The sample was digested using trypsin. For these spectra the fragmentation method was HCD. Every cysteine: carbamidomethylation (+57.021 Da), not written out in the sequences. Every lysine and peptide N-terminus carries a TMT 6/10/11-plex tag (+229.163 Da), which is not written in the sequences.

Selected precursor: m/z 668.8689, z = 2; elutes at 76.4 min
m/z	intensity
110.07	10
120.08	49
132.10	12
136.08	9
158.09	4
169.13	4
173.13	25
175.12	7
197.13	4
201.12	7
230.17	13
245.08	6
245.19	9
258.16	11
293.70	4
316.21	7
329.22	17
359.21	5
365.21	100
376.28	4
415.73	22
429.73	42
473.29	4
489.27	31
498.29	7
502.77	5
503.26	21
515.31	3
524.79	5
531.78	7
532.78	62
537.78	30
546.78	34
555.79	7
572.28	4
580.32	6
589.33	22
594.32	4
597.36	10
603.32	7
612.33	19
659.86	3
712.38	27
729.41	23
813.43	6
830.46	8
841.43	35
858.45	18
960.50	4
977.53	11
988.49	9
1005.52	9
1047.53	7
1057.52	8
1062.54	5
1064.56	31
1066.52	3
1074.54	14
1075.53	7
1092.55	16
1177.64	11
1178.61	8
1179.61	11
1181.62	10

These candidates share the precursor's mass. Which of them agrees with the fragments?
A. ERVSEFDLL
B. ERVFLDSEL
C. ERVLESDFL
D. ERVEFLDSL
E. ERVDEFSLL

E - ERVDEFSLL.

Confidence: confident, 99%
Fragment matches:
132.10	y1
245.19	y2
359.21	b1
515.31	b2
729.41	b4
365.21	b4^2
858.45	b5
429.73	b5^2
1005.52	b6
503.26	b6^2
1092.55	b7
546.78	b7^2
603.32	b8^2
498.29	b2-NH3
597.36	b3-NH3
712.38	b4-NH3
841.43	b5-NH3
988.49	b6-NH3
1074.54	b7-H2O
1075.53	b7-NH3
537.78	b7-H2O^2
594.32	b8-H2O^2
830.46	a5
977.53	a6
1064.56	a7
659.86	precursor-H2O^2
173.13	internal SL-CO
201.12	internal SL
245.08	internal DE
120.08	imm F
230.17	intact tag